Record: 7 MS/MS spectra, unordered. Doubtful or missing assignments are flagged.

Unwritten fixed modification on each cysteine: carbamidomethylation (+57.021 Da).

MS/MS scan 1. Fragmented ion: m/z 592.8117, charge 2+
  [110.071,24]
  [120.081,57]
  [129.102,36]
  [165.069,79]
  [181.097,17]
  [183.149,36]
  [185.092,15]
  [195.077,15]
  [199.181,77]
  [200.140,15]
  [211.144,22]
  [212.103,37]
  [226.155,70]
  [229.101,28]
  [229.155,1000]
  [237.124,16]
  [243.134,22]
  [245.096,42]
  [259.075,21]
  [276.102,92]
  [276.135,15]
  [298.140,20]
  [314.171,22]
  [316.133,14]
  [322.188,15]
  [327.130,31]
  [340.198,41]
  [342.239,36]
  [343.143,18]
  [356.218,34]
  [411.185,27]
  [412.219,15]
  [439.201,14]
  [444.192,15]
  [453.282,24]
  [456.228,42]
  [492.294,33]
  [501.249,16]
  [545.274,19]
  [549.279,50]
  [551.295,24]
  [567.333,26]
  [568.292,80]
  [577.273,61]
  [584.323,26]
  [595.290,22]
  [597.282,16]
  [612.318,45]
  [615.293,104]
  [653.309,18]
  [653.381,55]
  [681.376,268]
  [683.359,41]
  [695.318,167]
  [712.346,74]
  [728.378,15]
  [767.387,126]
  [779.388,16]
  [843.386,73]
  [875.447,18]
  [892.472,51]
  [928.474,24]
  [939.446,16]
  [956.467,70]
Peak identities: [(229.155, "y2 +PL"), (342.239, "y3 +L"), (276.102, "b2 +M(+15.99)Q"), (501.249, "b4 +PK"), (615.293, "b5 +N"), (712.346, "b6 +P"), (843.386, "b7 +M"), (956.467, "b8 +L"), (211.144, "y2-H2O"), (212.103, "b2-CH4SO"), (259.075, "b2-NH3"), (551.295, "b5-CH4SO"), (597.282, "b5-H2O"), (695.318, "b6-NH3"), (779.388, "b7-CH4SO"), (892.472, "b8-CH4SO"), (939.446, "b8-NH3"), (928.474, "a8"), (226.155, "internal-PK"), (229.101, "internal-PM"), (340.198, "internal-PKN"), (343.143, "internal-NPM"), (456.228, "internal-NPML"), (568.292, "internal-PKNPM"), (681.376, "internal-PKNPML")]
Ranking:
#1 M(+15.99)QPKNPMLPL [99%]
Formula: C52H89N13O14S2; Theoretical neutral mass: 1183.6093 Da; Backbone bonds with an ion: 6 of 9; Taxon: Caenorhabditis elegans; Neutral mass: 1183.609 Da

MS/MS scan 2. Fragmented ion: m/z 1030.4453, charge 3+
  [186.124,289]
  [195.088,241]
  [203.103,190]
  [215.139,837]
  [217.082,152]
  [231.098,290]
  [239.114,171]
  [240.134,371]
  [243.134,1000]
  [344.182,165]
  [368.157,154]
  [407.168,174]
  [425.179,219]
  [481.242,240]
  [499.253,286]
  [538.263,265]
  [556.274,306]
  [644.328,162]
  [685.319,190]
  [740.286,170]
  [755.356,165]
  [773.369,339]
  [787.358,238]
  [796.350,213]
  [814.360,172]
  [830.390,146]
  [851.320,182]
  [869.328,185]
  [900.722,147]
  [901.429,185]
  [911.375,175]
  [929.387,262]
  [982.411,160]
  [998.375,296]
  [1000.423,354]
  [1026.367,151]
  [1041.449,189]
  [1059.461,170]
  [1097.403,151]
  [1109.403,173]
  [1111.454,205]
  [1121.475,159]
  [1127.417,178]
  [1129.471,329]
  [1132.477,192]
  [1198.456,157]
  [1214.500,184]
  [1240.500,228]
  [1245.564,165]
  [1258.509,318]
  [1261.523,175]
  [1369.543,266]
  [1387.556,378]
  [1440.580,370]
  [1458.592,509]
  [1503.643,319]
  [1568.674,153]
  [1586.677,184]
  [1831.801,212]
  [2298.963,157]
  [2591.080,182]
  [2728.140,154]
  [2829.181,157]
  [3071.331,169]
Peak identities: [(499.253, "y4"), (556.274, "y5 +G"), (685.319, "y6 +E"), (814.360, "y7 +E"), (929.387, "y8 +D"), (1000.423, "y9 +A"), (1129.471, "y10 +E"), (1258.509, "y11 +E"), (1387.556, "y12 +E"), (1458.592, "y13 +A"), (1586.677, "y14 +K"), (243.134, "b2 +LE"), (344.182, "b3 +T"), (644.328, "b6 +N(+0.98)GK"), (773.369, "b7 +E"), (830.390, "b8 +G"), (901.429, "b9 +A"), (1245.564, "b13"), (1503.643, "b15 +EE"), (2591.080, "b25"), (2728.140, "b26 +H"), (2829.181, "b27 +T"), (481.242, "y4-H2O"), (538.263, "y5-H2O"), (796.350, "y7-H2O"), (911.375, "y8-H2O"), (982.411, "y9-H2O"), (1111.454, "y10-H2O"), (1240.500, "y11-H2O"), (1369.543, "y12-H2O"), (1440.580, "y13-H2O"), (1568.674, "y14-H2O"), (1121.475, "y21-H2O^2+"), (2298.963, "y22-H2O"), (1214.500, "y23-H2O^2+"), (755.356, "b7-H2O"), (215.139, "a2"), (186.124, "internal-GK"), (195.088, "internal-GH"), (203.103, "internal-ET-CO"), (217.082, "internal-TN(+0.98)"), (231.098, "internal-ET"), (239.114, "internal-HT"), (368.157, "internal-HTE"), (425.179, "internal-EGHT")]
Ranking:
#1 LETN(+0.98)GKEGAGASEEEKAEEEADEEGHTEL [95%]
Formula: C124H193N33O59; Theoretical neutral mass: 3088.3116 Da; Backbone bonds with an ion: 20 of 28; Taxon: Caenorhabditis elegans; Neutral mass: 3088.314 Da

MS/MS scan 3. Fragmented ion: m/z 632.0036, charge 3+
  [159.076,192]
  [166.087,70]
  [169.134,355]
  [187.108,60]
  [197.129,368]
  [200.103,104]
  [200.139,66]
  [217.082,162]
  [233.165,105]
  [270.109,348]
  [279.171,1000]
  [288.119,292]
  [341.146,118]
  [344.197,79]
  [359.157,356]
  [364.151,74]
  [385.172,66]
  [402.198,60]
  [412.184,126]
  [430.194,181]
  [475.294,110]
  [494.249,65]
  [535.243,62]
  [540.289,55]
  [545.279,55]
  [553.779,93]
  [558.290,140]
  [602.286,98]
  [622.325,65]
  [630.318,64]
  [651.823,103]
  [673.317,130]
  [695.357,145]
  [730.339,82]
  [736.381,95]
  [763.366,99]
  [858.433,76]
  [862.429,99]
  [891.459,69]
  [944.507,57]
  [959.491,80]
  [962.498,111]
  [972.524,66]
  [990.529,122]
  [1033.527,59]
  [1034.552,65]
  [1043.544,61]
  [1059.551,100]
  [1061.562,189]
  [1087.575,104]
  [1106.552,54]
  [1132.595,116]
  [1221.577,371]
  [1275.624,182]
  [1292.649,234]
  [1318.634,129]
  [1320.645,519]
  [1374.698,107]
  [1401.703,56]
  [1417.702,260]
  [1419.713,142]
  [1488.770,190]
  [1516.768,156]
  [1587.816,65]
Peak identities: [(279.171, "y2 +FL"), (475.294, "y4 +PV"), (159.076, "b2 +AS"), (288.119, "b3 +E"), (359.157, "b4 +A"), (430.194, "b5 +A"), (558.290, "b6 +K"), (673.317, "b7 +N(+0.98)"), (730.339, "b8 +G"), (858.433, "b9 +K"), (1106.552, "b11 +FT"), (553.779, "b11^2+"), (1221.577, "b12 +D"), (1320.645, "b13 +V"), (1419.713, "b14 +V"), (1516.768, "b15 +P"), (270.109, "b3-H2O"), (341.146, "b4-H2O"), (412.184, "b5-H2O"), (494.249, "b10-H2O^2+"), (602.286, "b12-H2O^2+"), (651.823, "b13-H2O^2+"), (1401.703, "b14-H2O"), (402.198, "a5"), (1292.649, "a13"), (1488.770, "a15"), (169.134, "internal-VP-CO"), (197.129, "internal-VP"), (200.139, "internal-AK"), (217.082, "internal-SE"), (344.197, "internal-PVF"), (364.151, "internal-FTD")]
Ranking:
#1 ASEAAKN(+0.98)GKFTDVVPVFL [80%]
Neutral mass: 1892.989 Da

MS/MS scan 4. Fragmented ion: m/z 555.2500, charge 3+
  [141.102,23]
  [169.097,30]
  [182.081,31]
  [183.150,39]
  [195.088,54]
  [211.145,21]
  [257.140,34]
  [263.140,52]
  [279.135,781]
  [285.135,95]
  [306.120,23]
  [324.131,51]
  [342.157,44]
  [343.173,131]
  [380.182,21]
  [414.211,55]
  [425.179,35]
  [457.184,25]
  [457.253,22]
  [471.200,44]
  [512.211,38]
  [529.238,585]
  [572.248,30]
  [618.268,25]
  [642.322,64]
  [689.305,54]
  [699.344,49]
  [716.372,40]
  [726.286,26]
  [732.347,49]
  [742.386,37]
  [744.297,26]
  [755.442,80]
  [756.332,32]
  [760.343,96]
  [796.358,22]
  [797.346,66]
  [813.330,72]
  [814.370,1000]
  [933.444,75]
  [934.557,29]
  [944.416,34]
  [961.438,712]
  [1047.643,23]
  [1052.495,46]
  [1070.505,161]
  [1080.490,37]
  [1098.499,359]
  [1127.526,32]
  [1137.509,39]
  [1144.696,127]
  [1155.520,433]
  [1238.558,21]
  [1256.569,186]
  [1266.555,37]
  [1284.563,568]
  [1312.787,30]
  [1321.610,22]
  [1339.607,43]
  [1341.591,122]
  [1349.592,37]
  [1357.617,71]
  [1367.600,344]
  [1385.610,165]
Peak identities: [(182.081, "y1 +Y"), (279.135, "y2 +P"), (380.182, "y3 +T"), (343.173, "b3 +RAD"), (414.211, "b4 +A"), (529.238, "b5 +D"), (642.322, "b6 +L"), (699.344, "b7 +G"), (814.370, "b8 +D"), (961.438, "b9 +F"), (1098.499, "b10 +H"), (1155.520, "b11 +G"), (1284.563, "b12 +E"), (1385.610, "b13 +T"), (512.211, "b5-NH3"), (796.358, "b8-H2O"), (797.346, "b8-NH3"), (944.416, "b9-NH3"), (1080.490, "b10-H2O"), (1137.509, "b11-H2O"), (1266.555, "b12-H2O"), (1367.600, "b13-H2O"), (933.444, "a9"), (1070.505, "a10"), (1127.526, "a11"), (1256.569, "a12"), (1357.617, "a13"), (195.088, "internal-HG"), (257.140, "internal-FH-CO"), (285.135, "internal-FH"), (306.120, "internal-HGE-H2O"), (324.131, "internal-HGE"), (342.157, "internal-FHG"), (425.179, "internal-HGET"), (457.184, "internal-GDFH"), (471.200, "internal-FHGE")]
Ranking:
#1 RADADLGDFHGETPY [99%]
Formula: C72H102N20O26; Theoretical neutral mass: 1662.7274 Da; Backbone bonds with an ion: 12 of 14; Taxon: Caenorhabditis elegans; Neutral mass: 1662.728 Da

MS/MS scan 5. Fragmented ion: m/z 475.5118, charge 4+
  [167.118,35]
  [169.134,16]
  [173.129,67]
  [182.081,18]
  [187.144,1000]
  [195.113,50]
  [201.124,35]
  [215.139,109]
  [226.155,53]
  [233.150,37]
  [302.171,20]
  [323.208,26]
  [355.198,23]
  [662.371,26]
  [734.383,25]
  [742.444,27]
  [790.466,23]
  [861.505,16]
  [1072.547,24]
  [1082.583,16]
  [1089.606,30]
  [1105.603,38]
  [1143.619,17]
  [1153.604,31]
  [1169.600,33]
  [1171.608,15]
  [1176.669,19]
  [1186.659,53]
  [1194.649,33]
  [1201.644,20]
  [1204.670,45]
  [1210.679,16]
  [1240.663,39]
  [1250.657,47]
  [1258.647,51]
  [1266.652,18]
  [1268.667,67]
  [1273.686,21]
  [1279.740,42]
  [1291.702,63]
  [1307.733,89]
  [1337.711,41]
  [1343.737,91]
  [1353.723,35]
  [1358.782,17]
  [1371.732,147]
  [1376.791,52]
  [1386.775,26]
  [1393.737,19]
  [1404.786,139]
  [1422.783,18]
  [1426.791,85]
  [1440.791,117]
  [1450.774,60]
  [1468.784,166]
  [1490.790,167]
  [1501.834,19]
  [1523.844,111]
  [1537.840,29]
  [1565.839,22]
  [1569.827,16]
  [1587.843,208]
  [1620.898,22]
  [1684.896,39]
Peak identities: [(233.150, "y2 +LT"), (662.371, "y6"), (790.466, "y7 +K"), (861.505, "y8 +A"), (1393.737, "y12"), (1490.790, "y13 +P"), (1587.843, "y14 +P"), (1684.896, "y15 +P"), (215.139, "b2 +TI"), (302.171, "y3-H2O"), (1201.644, "y11-CH4SO"), (1426.791, "y13-CH4SO"), (1523.844, "y14-CH4SO"), (1569.827, "y14-H2O"), (1620.898, "y15-CH4SO"), (187.144, "a2"), (167.118, "internal-PP-CO"), (173.129, "internal-SL-CO"), (195.113, "internal-PP"), (201.124, "internal-SL"), (226.155, "internal-PK"), (323.208, "internal-PPK"), (355.198, "internal-PKE")]
Ranking:
#1 TIPPPKEQM(+15.99)AKDKVSLT [99%]
Formula: C83H143N21O27S; Theoretical neutral mass: 1898.0183 Da; Backbone bonds with an ion: 8 of 16; Neutral mass: 1898.018 Da

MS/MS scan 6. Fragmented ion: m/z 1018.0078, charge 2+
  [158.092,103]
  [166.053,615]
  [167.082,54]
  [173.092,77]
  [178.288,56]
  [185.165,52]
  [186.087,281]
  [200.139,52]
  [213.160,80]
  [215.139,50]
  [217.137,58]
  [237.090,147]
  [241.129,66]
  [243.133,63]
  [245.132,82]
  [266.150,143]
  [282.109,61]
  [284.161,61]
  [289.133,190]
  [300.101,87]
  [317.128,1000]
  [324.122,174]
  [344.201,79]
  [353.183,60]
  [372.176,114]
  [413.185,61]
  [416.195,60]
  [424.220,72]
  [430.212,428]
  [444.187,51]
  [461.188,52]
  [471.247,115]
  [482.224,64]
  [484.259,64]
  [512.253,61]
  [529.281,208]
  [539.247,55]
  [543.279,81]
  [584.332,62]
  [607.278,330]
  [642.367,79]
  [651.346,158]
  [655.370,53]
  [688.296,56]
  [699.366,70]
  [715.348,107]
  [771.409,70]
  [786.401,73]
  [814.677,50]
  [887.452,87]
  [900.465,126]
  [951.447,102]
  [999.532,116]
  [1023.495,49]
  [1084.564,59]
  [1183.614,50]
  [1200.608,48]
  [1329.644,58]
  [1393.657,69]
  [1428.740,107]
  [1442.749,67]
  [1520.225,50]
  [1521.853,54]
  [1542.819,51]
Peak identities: [(166.053, "y1 +M(+15.99)"), (237.090, "y2 +A"), (324.122, "y3 +S"), (607.278, "y6 +PSV"), (951.447, "y9 +KTD"), (1393.657, "y13"), (186.087, "b2 +NA"), (317.128, "b3 +M"), (430.212, "b4 +I"), (529.281, "b5 +V"), (642.367, "b6 +I"), (771.409, "b7 +E"), (1084.564, "b10 +ELA"), (1428.740, "b13 +KTD"), (173.092, "y2-CH4SO"), (543.279, "y6-CH4SO"), (887.452, "y9-CH4SO"), (1200.608, "y12-CH4SO"), (1442.749, "y14-CH4SO"), (300.101, "b3-NH3"), (413.185, "b4-NH3"), (512.253, "b5-NH3"), (158.092, "a2"), (289.133, "a3"), (185.165, "internal-IV-CO"), (200.139, "internal-AK"), (213.160, "internal-IV"), (215.139, "internal-IE-CO"), (217.137, "internal-MI-CO"), (243.133, "internal-IE"), (245.132, "internal-MI"), (266.150, "internal-PSV-H2O"), (284.161, "internal-PSV"), (344.201, "internal-MIV"), (372.176, "internal-IEE"), (471.247, "internal-VIEE")]
Ranking:
#1 NAMIVIEELAKTDPSVSAM(+15.99) [99%]
Formula: C86H147N21O31S2; Theoretical neutral mass: 2034.0013 Da; Backbone bonds with an ion: 11 of 18; Taxon: Caenorhabditis elegans; Neutral mass: 2034.001 Da

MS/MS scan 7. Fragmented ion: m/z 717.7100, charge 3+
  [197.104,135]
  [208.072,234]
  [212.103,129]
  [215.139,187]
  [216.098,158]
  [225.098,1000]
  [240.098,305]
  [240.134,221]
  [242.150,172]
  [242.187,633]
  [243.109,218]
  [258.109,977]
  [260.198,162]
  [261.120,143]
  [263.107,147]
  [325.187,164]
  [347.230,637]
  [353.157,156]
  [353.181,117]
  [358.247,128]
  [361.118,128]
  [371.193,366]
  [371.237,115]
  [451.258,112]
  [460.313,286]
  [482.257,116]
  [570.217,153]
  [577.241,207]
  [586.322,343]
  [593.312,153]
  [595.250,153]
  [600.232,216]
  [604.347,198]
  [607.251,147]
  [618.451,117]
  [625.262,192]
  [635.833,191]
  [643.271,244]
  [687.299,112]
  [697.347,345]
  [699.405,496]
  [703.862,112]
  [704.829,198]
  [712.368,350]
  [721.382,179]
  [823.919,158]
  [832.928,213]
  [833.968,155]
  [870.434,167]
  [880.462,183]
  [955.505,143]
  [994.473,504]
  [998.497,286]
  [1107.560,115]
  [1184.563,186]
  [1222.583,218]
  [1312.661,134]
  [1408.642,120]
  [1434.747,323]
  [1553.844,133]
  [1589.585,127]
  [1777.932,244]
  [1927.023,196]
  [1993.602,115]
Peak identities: [(261.120, "y2 +QN"), (1927.023, "y16"), (225.098, "b2 +SH"), (353.157, "b3 +Q"), (994.473, "b8"), (1107.560, "b9 +I"), (1222.583, "b10 +D"), (1408.642, "b12 +GE"), (704.829, "b12^2+"), (832.928, "b14^2+ +KK"), (1777.932, "b15 +I"), (243.109, "y2-H2O"), (955.505, "y16-NH3^2+"), (823.919, "b14-H2O^2+"), (880.462, "b15-H2O^2+"), (197.104, "a2"), (353.181, "internal-QLE-H2O"), (371.193, "internal-QLE")]
Ranking:
#1 SHQLERNEIDGEKKIIQN [99%]
Formula: C90H151N29O32; Theoretical neutral mass: 2150.1080 Da; Backbone bonds with an ion: 9 of 17; Taxon: Caenorhabditis elegans; Neutral mass: 2150.108 Da

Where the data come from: In terms of species, the sample is from Caenorhabditis elegans. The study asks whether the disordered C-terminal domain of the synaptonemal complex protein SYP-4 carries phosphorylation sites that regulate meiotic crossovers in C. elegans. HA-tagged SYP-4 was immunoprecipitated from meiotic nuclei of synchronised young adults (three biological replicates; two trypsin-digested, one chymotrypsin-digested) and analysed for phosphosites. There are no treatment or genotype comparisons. Digest: chymotrypsin.